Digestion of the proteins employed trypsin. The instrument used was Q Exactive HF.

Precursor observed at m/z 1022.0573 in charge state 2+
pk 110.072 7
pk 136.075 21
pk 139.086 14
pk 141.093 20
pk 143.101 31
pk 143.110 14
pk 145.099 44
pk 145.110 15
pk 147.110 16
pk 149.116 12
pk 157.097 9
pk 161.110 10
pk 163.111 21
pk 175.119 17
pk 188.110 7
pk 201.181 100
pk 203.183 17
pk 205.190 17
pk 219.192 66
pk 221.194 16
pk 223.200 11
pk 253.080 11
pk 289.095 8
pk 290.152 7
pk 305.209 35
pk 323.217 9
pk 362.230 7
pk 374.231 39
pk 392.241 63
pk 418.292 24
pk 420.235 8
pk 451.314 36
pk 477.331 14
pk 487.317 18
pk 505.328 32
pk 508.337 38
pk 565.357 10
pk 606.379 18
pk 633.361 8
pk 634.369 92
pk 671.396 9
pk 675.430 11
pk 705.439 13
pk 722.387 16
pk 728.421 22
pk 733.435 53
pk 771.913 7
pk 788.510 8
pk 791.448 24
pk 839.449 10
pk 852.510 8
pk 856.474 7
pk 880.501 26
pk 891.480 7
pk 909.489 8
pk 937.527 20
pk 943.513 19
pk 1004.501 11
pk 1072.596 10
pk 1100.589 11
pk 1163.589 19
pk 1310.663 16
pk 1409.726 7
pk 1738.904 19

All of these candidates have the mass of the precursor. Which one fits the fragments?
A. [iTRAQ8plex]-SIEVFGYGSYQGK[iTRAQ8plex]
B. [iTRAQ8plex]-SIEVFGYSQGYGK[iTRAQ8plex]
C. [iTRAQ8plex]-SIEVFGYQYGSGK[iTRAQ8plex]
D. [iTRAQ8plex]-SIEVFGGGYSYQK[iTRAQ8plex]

[iTRAQ8plex]-SIEVFGYSQGYGK[iTRAQ8plex], candidate B. Series b and y, matched ions: 13 for A, 16 for B, 13 for C and 10 for D.

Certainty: 0.99
Identified fragments:
- 136.075: imm(Y)
- 305.209: cleaved tag
- 392.241: b1
- 451.314: y1
- 477.331: a2
- 487.317: b2-H2O
- 505.328: b2
- 508.337: y2
- 606.379: a3
- 634.369: b3
- 671.396: y3
- 705.439: a4
- 728.421: y4
- 733.435: b4
- 839.449: y5-NH3
- 852.510: a5
- 856.474: y5
- 880.501: b5
- 937.527: b6
- 943.513: y6
- 1072.596: a7
- 1100.589: b7
- 1163.589: y8
- 1310.663: y9
- 1409.726: y10